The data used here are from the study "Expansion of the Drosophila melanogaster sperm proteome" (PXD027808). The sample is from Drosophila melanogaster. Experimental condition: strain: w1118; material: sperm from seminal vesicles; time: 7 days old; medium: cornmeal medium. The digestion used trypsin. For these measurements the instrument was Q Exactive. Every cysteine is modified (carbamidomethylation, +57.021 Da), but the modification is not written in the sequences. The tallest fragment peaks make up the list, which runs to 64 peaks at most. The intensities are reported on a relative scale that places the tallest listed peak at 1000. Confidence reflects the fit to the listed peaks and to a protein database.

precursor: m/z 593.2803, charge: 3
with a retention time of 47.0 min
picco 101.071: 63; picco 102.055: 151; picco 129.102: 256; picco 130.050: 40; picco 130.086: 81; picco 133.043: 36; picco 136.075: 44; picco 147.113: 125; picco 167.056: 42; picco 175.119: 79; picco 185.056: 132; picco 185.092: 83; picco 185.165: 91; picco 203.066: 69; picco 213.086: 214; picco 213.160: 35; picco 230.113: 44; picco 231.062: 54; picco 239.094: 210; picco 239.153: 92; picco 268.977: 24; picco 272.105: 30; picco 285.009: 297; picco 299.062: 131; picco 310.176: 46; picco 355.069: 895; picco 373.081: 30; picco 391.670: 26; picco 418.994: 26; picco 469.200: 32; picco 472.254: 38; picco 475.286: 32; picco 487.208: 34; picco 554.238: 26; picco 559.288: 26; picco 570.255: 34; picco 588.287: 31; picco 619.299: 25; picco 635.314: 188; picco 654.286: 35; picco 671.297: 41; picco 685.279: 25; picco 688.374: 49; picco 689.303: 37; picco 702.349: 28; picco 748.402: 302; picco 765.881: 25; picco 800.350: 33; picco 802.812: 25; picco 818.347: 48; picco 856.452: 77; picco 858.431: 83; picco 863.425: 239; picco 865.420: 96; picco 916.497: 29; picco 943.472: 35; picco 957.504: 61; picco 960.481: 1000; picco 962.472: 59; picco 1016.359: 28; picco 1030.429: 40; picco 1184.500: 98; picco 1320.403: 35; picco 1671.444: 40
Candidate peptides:
#1 DDGKATTEPDLCQSLK | 0.99
Mods: only the fixed ones; Calculated monoisotopic mass: 1776.8200 Da; Mass error: -0.5 ppm; Explained intensity: 46%; Protein: PFTAIRE-interacting factor 1B (Pif1B, Q8WTI7); Measured neutral mass: 1776.819 Da; Order taken from the database: G3-A5, Q13-L15
Identified fragments: y1 = 147.11, y4 = 475.29, y5 = 635.31, y6 = 748.40, y7 = 863.43, y8 = 960.48, b2 = 231.06, b5 = 487.21, b7 = 689.30, b8 = 818.35, b10 = 1030.43, y1-18 = 129.10, y1-17 = 130.09, y8-17 = 943.47, y14-17^2 = 765.88, b5-18 = 469.20, b6-18 = 570.26, b7-18 = 671.30, b8-18 = 800.35, a2 = 203.07, immonium Q = 101.07, immonium E = 102.06, immonium C(cam) = 133.04